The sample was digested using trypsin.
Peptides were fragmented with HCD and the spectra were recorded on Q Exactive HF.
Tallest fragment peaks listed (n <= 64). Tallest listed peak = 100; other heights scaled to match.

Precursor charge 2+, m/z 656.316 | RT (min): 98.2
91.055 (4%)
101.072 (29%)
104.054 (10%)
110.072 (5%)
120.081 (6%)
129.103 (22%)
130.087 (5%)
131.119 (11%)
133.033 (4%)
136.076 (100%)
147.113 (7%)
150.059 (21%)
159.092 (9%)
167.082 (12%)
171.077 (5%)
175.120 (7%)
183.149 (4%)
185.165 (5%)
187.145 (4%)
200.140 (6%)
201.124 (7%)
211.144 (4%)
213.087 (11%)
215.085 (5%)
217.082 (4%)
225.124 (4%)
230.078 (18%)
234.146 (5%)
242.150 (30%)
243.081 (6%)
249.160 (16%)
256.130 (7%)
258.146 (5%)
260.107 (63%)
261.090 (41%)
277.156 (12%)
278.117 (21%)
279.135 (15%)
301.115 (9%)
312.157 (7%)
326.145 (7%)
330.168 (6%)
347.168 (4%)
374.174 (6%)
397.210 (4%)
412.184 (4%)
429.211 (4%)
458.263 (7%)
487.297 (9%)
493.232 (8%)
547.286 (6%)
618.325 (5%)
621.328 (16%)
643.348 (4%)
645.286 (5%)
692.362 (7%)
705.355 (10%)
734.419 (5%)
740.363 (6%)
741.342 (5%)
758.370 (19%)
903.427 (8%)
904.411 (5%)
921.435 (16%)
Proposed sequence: DNSQSILYLQM (confident)
Modifications: none | Monoisotopic mass: 1310.6177 Da | Measured neutral mass: 1310.617 Da | Residues the ladder does not order: D1-N2, S3-I6
Annotated peaks:
* 101.072 = imm Q
* 104.054 = imm M
* 136.076 = imm Y
* 150.059 = y1
* 230.078 = b2
* 260.107 = y2-H2O
* 261.090 = y2-NH3
* 278.117 = y2
* 374.174 = y3-NH3
* 645.286 = b6
* 740.363 = b7-H2O
* 741.342 = b7-NH3
* 758.370 = b7
* 903.427 = b8-H2O
* 904.411 = b8-NH3
* 921.435 = b8